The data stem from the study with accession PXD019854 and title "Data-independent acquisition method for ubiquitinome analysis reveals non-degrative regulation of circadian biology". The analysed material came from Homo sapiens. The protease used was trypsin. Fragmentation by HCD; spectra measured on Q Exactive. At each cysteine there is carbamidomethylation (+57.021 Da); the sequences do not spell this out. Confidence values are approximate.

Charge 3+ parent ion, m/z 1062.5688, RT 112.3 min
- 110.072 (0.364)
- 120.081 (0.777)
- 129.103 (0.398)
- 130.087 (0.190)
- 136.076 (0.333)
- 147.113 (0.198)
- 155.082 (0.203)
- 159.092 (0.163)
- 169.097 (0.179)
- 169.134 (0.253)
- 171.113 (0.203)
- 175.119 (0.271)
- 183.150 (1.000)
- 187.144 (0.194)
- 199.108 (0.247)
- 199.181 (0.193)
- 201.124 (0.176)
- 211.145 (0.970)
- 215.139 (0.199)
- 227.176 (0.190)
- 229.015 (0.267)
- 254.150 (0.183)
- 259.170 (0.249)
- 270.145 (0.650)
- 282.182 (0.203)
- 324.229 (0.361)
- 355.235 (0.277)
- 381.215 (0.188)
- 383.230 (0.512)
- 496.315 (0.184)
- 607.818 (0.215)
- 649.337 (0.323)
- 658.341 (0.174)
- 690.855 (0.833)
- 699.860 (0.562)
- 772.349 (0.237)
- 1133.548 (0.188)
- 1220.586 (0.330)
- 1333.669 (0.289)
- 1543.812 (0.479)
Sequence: TPAIIYSVHTMTTLIPILSTFLFEDFSK - 0.90
PTMs: none
Theoretical neutral mass: 3184.6770 Da
Bond coverage: 13 of 27
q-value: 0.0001
Stretches of unproven order: T1-P2, Y6-M11, T13-I15, P16-I17, T20-L22, F23-D25, F26-S27
Fragment annotation:
| m/z | ion |
|---|---|
| 110.072 | immonium H |
| 120.081 | immonium F |
| 129.103 | y1-H2O |
| 130.087 | y1-NH3 |
| 136.076 | immonium Y |
| 147.113 | y1 |
| 169.097 | internal PA |
| 171.113 | a2 |
| 183.150 | internal IP-CO |
| 187.144 | internal TL-CO |
| 199.108 | b2 |
| 199.181 | internal II-CO |
| 201.124 | internal LS |
| 211.145 | internal IP |
| 215.139 | internal TL |
| 227.176 | internal II |
| 270.145 | b3 |
| 282.182 | internal PAI |
| 324.229 | internal LIP |
| 355.235 | a4 |
| 381.215 | y3 |
| 383.230 | b4 |
| 496.315 | b5 |
| 607.818 | b11++ |
| 649.337 | b12-H2O++ |
| 658.341 | b12++ |
| 699.860 | b13-H2O++ |
| 772.349 | y6 |
| 1133.548 | y9 |
| 1220.586 | y10 |
| 1333.669 | y11 |
| 1543.812 | y13 |